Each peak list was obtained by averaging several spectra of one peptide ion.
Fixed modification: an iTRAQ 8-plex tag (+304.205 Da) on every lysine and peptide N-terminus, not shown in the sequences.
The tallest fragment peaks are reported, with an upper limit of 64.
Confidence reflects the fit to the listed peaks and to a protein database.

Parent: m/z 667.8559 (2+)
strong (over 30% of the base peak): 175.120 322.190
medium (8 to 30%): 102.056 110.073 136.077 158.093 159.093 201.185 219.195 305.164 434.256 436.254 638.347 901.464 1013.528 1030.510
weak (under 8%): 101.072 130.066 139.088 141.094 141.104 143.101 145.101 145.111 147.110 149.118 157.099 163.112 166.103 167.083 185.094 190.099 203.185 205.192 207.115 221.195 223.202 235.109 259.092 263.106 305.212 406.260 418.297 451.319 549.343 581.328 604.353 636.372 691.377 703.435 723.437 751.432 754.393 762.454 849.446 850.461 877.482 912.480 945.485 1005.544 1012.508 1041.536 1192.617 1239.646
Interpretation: EFGLFDFR (0.99)
PTMs: only the fixed ones | Molecular formula: C57[13C]7H91N14[15N]O16 | Matched intensity: 47% | Protein: Oligopeptidase A (prlC, P27298) | Residues: 553-560 | Organism: Escherichia coli
Assignments:
imm(E): 102.056
y1-NH3: 158.093
y1: 175.120
FD-CO internal: 235.109
FD internal: 263.106
y2-NH3: 305.164
whole tag: 305.212
y2: 322.190
a1: 406.260
b1: 434.256
b2: 581.328
b3: 638.347
a4: 723.437
b4: 751.432
y6: 754.393
y7: 901.464
b6: 1013.528

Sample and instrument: Species: Escherichia coli. Frag. method: HCD.